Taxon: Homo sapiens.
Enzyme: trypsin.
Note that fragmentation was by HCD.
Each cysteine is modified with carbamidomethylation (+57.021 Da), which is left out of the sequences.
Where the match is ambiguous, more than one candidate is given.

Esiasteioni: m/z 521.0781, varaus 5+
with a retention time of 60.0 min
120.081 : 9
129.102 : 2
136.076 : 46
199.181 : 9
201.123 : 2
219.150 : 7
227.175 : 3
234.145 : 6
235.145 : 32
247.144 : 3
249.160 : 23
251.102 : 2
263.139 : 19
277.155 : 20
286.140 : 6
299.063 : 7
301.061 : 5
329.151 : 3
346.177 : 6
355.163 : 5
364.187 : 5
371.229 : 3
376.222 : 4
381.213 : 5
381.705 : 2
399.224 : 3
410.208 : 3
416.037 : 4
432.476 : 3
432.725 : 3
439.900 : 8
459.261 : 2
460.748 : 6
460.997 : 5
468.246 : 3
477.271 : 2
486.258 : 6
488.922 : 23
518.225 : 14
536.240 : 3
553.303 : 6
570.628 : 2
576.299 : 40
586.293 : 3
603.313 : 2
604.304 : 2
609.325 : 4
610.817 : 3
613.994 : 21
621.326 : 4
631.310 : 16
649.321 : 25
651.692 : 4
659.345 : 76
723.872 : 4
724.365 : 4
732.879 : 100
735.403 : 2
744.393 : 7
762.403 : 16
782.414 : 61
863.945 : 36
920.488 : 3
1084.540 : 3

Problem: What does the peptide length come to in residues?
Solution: Number of residues: 22.

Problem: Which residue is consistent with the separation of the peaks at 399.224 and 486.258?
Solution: Between the peaks lies a gap of 87.034, matching serine (S), for which the residue mass is 87.032.

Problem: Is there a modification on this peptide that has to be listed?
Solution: No, none to report.

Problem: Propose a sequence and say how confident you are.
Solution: LGDLSYLIYVFPDRPKDEVFSK
Match probability: 0.99

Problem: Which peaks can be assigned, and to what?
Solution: 120.081 -> imm(F); 129.102 -> y1-H2O; 136.076 -> imm(Y); 199.181 -> LI-CO internal; 201.123 -> LS internal; 219.150 -> VF-CO internal; 227.175 -> LI internal; 234.145 -> y2; 235.145 -> YV-CO internal; 247.144 -> VF internal; 249.160 -> YL-CO internal; 251.102 -> SY internal; 263.139 -> YV internal; 277.155 -> YL internal; 286.140 -> b3; 364.187 -> y3-NH3; 371.229 -> a4; 376.222 -> IYV internal; 381.213 -> y3; 399.224 -> b4; 410.208 -> YVF internal; 439.900 -> y11+++; 468.246 -> b5-H2O; 477.271 -> LSYL internal; 486.258 -> b5; 488.922 -> y12+++; 553.303 -> y9++; 576.299 -> y14+++; 609.325 -> y5; 610.817 -> y10++; 613.994 -> y15+++; 621.326 -> a6; 631.310 -> b6-H2O; 649.321 -> b6; 651.692 -> y16+++; 659.345 -> y11++; 723.872 -> y12-H2O++; 732.879 -> y12++; 744.393 -> b7-H2O; 762.403 -> b7; 782.414 -> y13++; 863.945 -> y14++; 920.488 -> y15++